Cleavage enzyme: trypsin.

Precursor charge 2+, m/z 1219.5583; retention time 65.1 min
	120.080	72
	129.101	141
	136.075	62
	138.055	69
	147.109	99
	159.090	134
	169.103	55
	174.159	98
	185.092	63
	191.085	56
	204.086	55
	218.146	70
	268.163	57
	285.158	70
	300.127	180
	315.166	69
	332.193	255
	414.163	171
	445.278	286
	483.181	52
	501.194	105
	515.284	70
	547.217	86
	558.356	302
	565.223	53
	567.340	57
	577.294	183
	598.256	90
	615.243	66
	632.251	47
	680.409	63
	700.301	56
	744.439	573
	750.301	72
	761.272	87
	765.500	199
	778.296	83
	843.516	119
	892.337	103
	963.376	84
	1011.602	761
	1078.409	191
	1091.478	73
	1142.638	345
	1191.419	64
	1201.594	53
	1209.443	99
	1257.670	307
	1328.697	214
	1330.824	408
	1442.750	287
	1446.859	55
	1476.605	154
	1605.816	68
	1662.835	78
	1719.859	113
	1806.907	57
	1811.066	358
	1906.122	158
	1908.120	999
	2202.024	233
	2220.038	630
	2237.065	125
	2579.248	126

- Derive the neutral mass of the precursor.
  The neutral mass is 2437.102 Da, from (m/z − 1.00728) × 2.

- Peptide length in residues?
  Length: 23 residues.

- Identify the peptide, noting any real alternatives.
  SMPSDNSGGYNADMPAVWLLNAK (0.99)

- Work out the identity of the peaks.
  y9 (1011.602), y21 (2220.038), y6 (744.439), y10 (1142.638), y11 (1257.670), y5 (558.356), y13 (1442.750), y4 (445.278), y3 (332.193), y21-18 (2202.024), y12 (1328.697), int PSDN (414.163), y1-18 (129.101), imm(W) (159.090), y7 (843.516), y16 (1719.859), int PSDNS (501.194), y15 (1662.835), y2 (218.146), y3-17 (315.166), y14 (1605.816), int PS (185.092), imm(Y) (136.075), y17 (1806.907), a2 (191.085)

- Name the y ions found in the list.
  y2, y3, y4, y5, y6, y7, y9, y10, y11, y12, y13, y14, y15, y16, y17 and y21.